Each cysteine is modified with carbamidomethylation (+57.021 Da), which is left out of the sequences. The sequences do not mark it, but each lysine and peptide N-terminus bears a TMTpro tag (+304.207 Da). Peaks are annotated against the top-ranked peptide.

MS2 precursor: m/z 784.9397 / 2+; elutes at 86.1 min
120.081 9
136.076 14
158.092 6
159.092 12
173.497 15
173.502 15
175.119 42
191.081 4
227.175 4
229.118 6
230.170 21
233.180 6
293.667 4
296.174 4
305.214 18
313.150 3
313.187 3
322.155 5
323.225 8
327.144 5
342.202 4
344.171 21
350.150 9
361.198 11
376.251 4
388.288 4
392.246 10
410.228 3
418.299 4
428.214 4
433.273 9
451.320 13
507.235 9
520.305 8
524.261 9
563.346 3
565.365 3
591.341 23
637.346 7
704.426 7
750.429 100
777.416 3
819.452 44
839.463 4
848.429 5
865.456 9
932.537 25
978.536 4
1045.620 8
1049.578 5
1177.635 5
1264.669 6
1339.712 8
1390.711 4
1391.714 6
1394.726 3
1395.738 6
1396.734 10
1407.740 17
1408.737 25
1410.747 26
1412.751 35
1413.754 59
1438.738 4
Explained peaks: Imm-Y at 136.076, y1-NH3 at 158.092, Imm-W at 159.092, y1 at 175.119, int. LL at 227.175, int. ID at 229.118, cleaved tag at 305.214, int. QAI at 313.187, int. YW-CO at 322.155, int. IDL at 342.202, y2-NH3 at 344.171, int. YW at 350.150, y2 at 361.198, b1 at 392.246, int. QAID at 428.214, y3-NH3 at 507.235, b2 at 520.305, y3 at 524.261, a3 at 563.346, b3 at 591.341, y4 at 637.346, b4 at 704.426, y5 at 750.429, b5 at 819.452, y6-NH3 at 848.429, y6 at 865.456, b6 at 932.537, y7 at 978.536, b7 at 1045.620, y8 at 1049.578, y9 at 1177.635
Candidate sequences:
  SQAIDLLYWR: 99%
Modifications: only the fixed ones
Chemical formula: C67[13C]7H114N16[15N]2O19
Bond coverage: 9 of 9
Species: Rattus norvegicus
Stretches of unproven order: none

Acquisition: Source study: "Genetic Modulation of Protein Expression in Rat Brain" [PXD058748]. Sample organism: Rattus norvegicus. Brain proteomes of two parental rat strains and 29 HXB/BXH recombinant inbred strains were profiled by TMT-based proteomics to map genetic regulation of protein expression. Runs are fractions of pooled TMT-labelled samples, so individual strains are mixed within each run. Protein cleavage by trypsin. Fragmentation: HCD; instrument: Orbitrap Fusion.